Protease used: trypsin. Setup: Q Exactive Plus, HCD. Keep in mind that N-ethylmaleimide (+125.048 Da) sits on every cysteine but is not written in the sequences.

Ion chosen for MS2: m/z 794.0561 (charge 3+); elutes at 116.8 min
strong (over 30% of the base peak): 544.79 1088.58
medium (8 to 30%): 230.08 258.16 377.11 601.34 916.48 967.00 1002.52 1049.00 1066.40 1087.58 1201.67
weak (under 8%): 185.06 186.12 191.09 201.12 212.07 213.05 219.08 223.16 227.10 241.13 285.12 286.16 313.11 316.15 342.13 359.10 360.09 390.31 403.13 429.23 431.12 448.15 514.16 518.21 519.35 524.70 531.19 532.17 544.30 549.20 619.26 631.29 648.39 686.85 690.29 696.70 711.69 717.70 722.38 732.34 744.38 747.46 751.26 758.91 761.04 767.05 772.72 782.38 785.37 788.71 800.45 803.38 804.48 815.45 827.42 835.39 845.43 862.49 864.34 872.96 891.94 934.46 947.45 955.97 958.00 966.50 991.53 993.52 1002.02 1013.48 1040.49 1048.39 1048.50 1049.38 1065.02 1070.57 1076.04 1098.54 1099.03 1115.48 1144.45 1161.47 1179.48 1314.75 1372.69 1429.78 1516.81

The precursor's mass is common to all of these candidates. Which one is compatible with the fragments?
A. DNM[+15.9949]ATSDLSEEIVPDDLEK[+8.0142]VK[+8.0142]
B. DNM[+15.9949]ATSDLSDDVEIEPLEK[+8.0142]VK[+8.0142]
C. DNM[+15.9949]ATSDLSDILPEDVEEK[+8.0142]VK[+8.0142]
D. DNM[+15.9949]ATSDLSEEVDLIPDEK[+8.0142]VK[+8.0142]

C, namely DNM[+15.9949]ATSDLSDILPEDVEEK[+8.0142]VK[+8.0142].

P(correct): 0.99
Interpreted peaks: 191.09 int M[+15.9949]A-CO, 201.12 int LS, 212.07 b2-H2O, 213.05 b2-NH3, 219.08 int M[+15.9949]A, 227.10 int PE, 230.08 b2, 313.11 b3-CH4SO, 316.15 int SDL, 342.13 int PED, 359.10 b3-H2O, 360.09 b3-NH3, 377.11 b3, 390.31 y3, 429.23 int LSDI, 431.12 b4-NH3, 448.15 b4, 519.35 y4, 531.19 b5-H2O, 532.17 b5-NH3, 544.79 y9++, 549.20 b5, 601.34 y10++, 648.39 y5, 717.70 y19+++, 747.46 y6, 751.26 b7, 758.91 y13++, 772.72 parent-CH4SO+++, 815.45 y14++, 862.49 y7, 864.34 b8, 872.96 y15++, 916.48 y16++, 958.00 y17-H2O++, 967.00 y17++, 991.53 y8, 993.52 y18-H2O++, 1002.52 y18++, 1048.39 b10-H2O, 1049.38 b10-NH3, 1066.40 b10, 1070.57 y9-H2O, 1076.04 y19++, 1088.58 y9, 1115.48 b11-CH4SO, 1161.47 b11-H2O, 1179.48 b11, 1201.67 y10, 1314.75 y11, 1429.78 y12, 1516.81 y13